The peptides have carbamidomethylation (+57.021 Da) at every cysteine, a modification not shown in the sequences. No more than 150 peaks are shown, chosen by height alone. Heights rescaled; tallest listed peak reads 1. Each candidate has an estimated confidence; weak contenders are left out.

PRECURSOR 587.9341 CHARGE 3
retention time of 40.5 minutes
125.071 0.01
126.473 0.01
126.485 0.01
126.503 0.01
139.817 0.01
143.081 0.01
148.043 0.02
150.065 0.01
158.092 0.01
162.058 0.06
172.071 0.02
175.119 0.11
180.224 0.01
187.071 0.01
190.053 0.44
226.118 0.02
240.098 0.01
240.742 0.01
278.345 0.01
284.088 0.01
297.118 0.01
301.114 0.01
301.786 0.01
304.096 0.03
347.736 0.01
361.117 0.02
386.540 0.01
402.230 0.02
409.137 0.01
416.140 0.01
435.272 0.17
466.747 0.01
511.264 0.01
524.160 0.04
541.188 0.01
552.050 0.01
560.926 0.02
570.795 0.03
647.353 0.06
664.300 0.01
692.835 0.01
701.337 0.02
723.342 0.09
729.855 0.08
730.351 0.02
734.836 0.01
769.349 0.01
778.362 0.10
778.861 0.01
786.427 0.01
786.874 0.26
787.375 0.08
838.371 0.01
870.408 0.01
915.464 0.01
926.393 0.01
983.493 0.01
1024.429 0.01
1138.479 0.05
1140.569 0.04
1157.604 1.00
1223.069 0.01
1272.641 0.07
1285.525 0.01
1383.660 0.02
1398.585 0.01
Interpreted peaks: 175.119 (y1 +R), 435.272 (y3 +FI), 647.353 (y5 +PD), 402.230 (y6 2+ +R), 466.747 (y7 2+ +E), 1157.604 (y9 +PQ), 1272.641 (y10 +D), 701.337 (y11 2+ +E), 729.855 (y12 2+ +G), 786.874 (y13 2+ +N), 190.053 (b1 +[Acetyl]-M[Oxidation]), 304.096 (b2 +N), 361.117 (b3 +G), 158.092 (y1-NH3), 786.427 (y6-NH3), 915.464 (y7-NH3), 1140.569 (y9-NH3), 570.795 (y9-NH3 2+), 1383.660 (y11-H2O), 692.835 (y11-NH3 2+), 778.362 (y13-NH3 2+), 240.098 (b2-CH4SO), 297.118 (b3-CH4SO), 541.188 (b5-CH4SO), 162.058 (a1), 172.071 (NG internal), 187.071 (GE internal), 226.118 (PQ internal), 301.114 (NGE internal), 416.140 (NGED internal), 511.264 (PQER internal), 723.342 (PQERPD internal), 730.351 (y12 2+ iso1), 778.861 (y13-NH3 2+ iso1), 787.375 (y13 2+ iso1)
Candidate peptides:
#1 [Acetyl]-M[Oxidation]NGEDPQERPDFIR: 0.99
Modifications: acetylation on the N-terminus and oxidation on M1 | Calculated mass: 1760.7788 Da | Mass error: +0.9 ppm | Intensity explained: 89% | Cleavages seen: 10 of 13 | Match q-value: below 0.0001 | Source protein: Eukaryotic translation initiation factor 3 subunit K (SMACR_06053, A0A8S8ZHC4) | Location: 1-14 | Precursor neutral mass: 1760.780 Da | Residues the ladder does not order: P6-Q7, P10-D11, F12-I13

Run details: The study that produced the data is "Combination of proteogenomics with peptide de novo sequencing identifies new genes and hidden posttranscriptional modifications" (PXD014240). Derived from Sordaria macrospora. The sample: strain: R19027 (wild type); genotype: wild type; genome: PRJNA391581; material: mycelium; time: 7 days; medium: BMM liquid medium; method: trypsin digestion, pH 8. The protease used was trypsin.